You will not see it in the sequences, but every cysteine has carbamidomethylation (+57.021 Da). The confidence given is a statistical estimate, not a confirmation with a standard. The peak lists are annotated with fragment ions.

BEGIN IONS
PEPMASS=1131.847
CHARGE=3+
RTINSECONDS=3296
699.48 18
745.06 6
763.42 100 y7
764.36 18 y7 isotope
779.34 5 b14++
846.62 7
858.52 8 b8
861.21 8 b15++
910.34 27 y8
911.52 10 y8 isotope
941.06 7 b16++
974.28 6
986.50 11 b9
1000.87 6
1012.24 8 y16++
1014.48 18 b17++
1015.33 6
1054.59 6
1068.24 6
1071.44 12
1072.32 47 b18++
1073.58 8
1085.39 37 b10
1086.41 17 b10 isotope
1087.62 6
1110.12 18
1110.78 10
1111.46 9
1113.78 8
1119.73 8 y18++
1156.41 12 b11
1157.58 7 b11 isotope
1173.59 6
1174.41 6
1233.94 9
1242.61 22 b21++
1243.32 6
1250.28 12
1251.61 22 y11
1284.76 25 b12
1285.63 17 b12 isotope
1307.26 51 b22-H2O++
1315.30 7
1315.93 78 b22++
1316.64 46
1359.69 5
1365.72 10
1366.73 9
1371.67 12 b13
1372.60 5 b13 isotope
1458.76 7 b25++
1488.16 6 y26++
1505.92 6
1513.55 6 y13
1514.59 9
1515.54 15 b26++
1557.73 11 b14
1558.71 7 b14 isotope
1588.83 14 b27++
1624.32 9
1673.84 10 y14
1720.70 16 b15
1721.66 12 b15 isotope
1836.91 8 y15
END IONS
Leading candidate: FDRPGGEVQVAQSWYCFDDPQ(+0.98)FPSTIM(+15.99)AK (0.90); else FDRPGGEVQVAQSWYCFDDPQ(+0.98)FP(+15.99)STIMAK (0.05)
The fragments leave the site open.
Modifications: deamidation on Q21 and oxidation on M27
Theoretical neutral mass: 3392.5118 Da
Matched intensity: 72%
Source protein: AA1-like domain-containing protein (BN1708_007428, A0A0G4M056)
Organism: Verticillium longisporum
Precursor neutral mass: 3392.519 Da

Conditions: The sample analysed here came from Verticillium longisporum. The sample: strain: Vl43; material: culture supernatant (exoproteome); medium: simulated xylem medium; time: 4 days in test medium after 4 days pre-culture. The sample was digested using trypsin. The mass spectrometer used was LTQ Orbitrap Velos, with CID as the fragmentation method. MS2 resolution: low (0.5 m/z tolerance).